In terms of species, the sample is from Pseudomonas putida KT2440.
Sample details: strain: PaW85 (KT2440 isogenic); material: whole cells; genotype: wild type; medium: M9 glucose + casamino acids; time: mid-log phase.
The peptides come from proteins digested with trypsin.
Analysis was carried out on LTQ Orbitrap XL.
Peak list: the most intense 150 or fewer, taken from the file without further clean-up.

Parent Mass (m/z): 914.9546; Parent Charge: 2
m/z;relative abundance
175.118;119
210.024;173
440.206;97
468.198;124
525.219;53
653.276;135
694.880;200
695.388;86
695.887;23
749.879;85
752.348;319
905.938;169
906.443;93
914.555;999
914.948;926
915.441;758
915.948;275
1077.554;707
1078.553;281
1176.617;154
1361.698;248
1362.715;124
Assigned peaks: 175.118 y1 +R, 1077.554 y9, 1176.617 y10 +V, 1361.698 y12 +GQ, 749.879 y13²⁺ +H, 468.198 b5, 525.219 b6 +G, 653.276 b7 +Q, 752.348 b8 +V, 440.206 a5, 905.938 parent-H2O²⁺, 914.948 parent²⁺, 906.443 parent-H2O²⁺+i, 1078.553 y9+i
Leading candidate: AAMGHGQVPAEYSEIIR [high]
Mods: none
Molecular formula: C79H125N23O25S
Theoretical neutral mass: 1827.8938 Da
Intensity explained: 57%
Backbone bonds with an ion: 6 of 16
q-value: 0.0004
Source protein: Transcriptional regulator, Cro/CI family (PP_1549, Q88MM2)
Residues: 155-171
Organism: Pseudomonas putida
Observed mass: 1827.895 Da
Stretches of unproven order: A1-G4, P9-I16